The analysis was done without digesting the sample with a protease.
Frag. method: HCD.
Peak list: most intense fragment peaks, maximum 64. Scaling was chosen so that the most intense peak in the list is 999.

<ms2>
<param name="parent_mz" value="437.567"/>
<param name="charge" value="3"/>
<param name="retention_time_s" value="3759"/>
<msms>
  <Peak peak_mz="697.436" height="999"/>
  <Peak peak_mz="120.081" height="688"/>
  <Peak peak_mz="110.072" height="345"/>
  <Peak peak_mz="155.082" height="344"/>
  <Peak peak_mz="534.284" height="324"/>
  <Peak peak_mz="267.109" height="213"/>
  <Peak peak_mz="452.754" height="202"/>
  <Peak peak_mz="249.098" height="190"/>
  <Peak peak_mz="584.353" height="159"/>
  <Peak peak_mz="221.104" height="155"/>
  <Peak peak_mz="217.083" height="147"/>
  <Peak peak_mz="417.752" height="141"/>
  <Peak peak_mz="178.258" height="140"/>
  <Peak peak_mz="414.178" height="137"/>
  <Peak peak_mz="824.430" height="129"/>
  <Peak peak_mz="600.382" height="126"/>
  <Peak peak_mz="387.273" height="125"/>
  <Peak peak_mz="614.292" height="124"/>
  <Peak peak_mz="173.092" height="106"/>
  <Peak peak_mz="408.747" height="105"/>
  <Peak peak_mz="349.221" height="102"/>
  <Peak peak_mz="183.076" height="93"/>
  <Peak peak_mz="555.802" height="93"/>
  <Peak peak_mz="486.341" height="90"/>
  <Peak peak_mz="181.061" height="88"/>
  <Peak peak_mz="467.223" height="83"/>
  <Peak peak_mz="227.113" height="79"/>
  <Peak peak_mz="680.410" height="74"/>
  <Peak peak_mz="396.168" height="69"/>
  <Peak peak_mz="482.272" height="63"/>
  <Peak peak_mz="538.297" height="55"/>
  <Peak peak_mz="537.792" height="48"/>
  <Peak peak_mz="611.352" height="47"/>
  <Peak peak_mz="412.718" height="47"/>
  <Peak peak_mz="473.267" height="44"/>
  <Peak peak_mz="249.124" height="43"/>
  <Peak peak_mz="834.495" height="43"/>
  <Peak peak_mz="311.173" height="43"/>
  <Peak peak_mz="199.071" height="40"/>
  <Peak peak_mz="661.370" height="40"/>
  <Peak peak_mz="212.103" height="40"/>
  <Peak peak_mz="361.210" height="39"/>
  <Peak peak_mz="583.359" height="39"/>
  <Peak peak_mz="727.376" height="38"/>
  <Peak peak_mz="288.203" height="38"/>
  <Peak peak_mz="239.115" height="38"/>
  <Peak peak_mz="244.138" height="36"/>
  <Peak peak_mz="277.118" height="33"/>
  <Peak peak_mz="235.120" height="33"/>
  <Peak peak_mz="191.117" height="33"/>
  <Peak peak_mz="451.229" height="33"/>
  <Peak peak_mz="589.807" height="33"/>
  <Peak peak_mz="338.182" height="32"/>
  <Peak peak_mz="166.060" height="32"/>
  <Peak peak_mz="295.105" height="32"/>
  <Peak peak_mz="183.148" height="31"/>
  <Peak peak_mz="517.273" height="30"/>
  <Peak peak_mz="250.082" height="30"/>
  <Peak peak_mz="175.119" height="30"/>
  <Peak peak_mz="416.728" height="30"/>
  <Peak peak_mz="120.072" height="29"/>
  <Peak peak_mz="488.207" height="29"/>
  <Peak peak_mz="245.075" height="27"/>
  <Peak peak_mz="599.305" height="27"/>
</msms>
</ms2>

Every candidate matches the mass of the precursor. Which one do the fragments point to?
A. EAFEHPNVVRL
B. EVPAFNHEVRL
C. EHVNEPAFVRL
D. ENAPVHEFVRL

A fits best.

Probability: 99%
Assigned peaks: y(2) at 288.203, y(3) at 387.273, y(4) at 486.341, y(5) at 600.382, y(6) at 697.436, y(6)^2 at 349.221, y(7) at 834.495, y(7)^2 at 417.752, y(8)^2 at 482.272, y(9)^2 at 555.802, y(5)-NH3 at 583.359, y(6)-NH3 at 680.410, y(8)-H2O^2 at 473.267, b(2)-H2O at 183.076, a(2) at 173.092, int(PN) at 212.103, int(HP) at 235.120, int(EH-CO) at 239.115, int(EH-H2O) at 249.098, int(FE-CO) at 249.124, int(EH) at 267.109, int(FE) at 277.118, int(PNV) at 311.173, int(FEH-H2O) at 396.168, int(FEH) at 414.178, imm(H) at 110.072, imm(F) at 120.081
Likely also present: DESRPLFERY/3 at m/z 437.88, with b(2) at 245.075, y(2) at 338.182, y(3) at 467.223, b(4) at 488.207, y(4) at 614.292, y(5) at 727.376, y(6) at 824.430